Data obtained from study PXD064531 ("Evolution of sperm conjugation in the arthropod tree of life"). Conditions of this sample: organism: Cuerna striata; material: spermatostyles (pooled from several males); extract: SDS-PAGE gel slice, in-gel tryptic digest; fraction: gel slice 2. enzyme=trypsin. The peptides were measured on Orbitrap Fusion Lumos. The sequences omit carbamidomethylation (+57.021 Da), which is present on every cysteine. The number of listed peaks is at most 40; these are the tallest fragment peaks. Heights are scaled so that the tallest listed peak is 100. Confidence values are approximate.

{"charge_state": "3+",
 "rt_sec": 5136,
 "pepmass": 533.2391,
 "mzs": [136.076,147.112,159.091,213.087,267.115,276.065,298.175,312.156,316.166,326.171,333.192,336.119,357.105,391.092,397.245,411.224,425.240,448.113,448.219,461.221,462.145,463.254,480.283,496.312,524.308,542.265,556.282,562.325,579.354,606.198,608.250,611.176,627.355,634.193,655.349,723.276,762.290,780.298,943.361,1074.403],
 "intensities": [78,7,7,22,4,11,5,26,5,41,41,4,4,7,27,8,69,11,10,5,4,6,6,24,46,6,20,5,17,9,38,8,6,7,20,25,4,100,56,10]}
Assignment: IPDVVMYGDCDWK 0.45; or VPDIVMYGDCDWK 0.45
The evidence is split between these peptides.
Measured neutral mass: 1596.695 Da
Peak assignments for the first candidate: 136.08 is imm(Y); 147.11 is y1+; 159.09 is imm(W); 213.09 is internal-PD; 276.07 is internal-DC; 298.18 is a3+; 312.16 is internal-PDV; 316.17 is y2-NH3+; 326.17 is b3+; 333.19 is y2+; 336.12 is internal-YGD; 391.09 is internal-DCD; 397.25 is a4+; 411.22 is internal-PDVV; 425.24 is b4+; 448.11 is internal-GDCD; 448.22 is y3+; 462.15 is internal-CDW; 496.31 is a5+; 524.31 is b5+; 542.27 is internal-PDVVM; 608.25 is y4+; 627.36 is a6+; 655.35 is b6+; 723.28 is y5+; 762.29 is y6-H2O+; 780.30 is y6+; 943.36 is y7+; 1074.40 is y8+